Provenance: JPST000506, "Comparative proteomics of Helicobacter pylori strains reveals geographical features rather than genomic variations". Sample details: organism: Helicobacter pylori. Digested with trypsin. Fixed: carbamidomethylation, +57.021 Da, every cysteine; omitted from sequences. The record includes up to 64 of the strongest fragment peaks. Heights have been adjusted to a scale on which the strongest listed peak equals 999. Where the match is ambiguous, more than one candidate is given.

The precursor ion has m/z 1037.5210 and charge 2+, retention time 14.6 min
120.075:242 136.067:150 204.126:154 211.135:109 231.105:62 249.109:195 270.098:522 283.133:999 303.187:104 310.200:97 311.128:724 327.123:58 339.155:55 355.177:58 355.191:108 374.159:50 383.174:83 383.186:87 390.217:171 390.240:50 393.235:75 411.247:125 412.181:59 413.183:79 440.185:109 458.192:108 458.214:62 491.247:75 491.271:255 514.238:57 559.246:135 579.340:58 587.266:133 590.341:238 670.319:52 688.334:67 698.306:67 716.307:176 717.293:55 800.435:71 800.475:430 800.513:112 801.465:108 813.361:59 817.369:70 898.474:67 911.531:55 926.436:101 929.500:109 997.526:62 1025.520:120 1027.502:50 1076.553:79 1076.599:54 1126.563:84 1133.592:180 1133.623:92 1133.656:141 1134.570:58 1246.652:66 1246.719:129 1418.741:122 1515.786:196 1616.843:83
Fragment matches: 390.240 (y4), 458.214 (b3), 491.271 (y5), 559.246 (b4), 590.341 (y6), 800.475 (y8), 911.531 (y9-H2O), 1076.599 (y10), 1133.623 (y11), 1246.719 (y12), 1418.741 (y14), 1515.786 (y15), 1616.843 (y16)
Sequence: FYFTPGDLGFEPIVTSVGK, firm
Molecular formula: C100H144N20O28
Theoretical neutral mass: 2073.0459 Da
Error: -8.9 ppm
Bonds covered: 10 of 18
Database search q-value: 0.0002
Residues whose order the peaks leave open: F1-F3, G6-D7, F10-E11, P12-I13, S16-K19